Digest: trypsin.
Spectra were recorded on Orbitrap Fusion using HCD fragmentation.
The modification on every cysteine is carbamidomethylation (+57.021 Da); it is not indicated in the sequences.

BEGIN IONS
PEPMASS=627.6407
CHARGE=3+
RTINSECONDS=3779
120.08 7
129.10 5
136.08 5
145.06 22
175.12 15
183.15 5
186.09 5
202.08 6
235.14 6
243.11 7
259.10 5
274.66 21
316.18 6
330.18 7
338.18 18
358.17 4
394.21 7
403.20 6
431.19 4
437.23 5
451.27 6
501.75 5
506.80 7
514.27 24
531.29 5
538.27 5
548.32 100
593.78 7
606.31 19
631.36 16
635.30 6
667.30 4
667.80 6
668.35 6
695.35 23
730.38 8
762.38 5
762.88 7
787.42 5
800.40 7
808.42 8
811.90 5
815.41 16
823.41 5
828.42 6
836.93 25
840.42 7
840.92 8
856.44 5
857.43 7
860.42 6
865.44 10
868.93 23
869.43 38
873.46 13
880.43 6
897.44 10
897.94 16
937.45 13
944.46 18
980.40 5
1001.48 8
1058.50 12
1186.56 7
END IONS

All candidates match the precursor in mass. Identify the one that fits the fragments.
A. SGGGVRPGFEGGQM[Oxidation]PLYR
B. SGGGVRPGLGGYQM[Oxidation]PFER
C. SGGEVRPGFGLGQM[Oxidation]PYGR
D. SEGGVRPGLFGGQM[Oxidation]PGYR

Candidate A.

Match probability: 99%
Matched peaks: F immonium at 120.08 | Y immonium at 136.08 | b2 at 145.06 | y1 at 175.12 | internal GQ at 186.09 | b3 at 202.08 | internal GGQ at 243.11 | b4 at 259.10 | y4++ at 274.66 | a5 at 330.18 | y2 at 338.18 | b5 at 358.17 | internal PGFE at 431.19 | y3 at 451.27 | b6 at 514.27 | y4-NH3 at 531.29 | y4 at 548.32 | b13++ at 593.78 | parent-CH4SO+++ at 606.31 | y5-CH4SO at 631.36 | b14++ at 667.30 | b14++ isotope at 667.80 | b8 at 668.35 | y5 at 695.35 | y13-CH4SO++ at 730.38 | y13++ at 762.38 | y13++ isotope at 762.88 | a9 at 787.42 | y15-CH4SO++ at 808.42 | y14++ at 811.90 | b9 at 815.41 | y6 at 823.41 | y16-CH4SO++ at 836.93 | y15++ at 840.42 | y15++ isotope at 840.92 | y16-NH3++ at 860.42 | y17-CH4SO++ at 865.44 | y16++ at 868.93 | y16++ isotope at 869.43 | y8-CH4SO at 873.46 | y7 at 880.43 | y17++ at 897.44 | y17++ isotope at 897.94 | y8 at 937.45 | b10 at 944.46 | b11 at 1001.48 | b12 at 1058.50 | b13 at 1186.56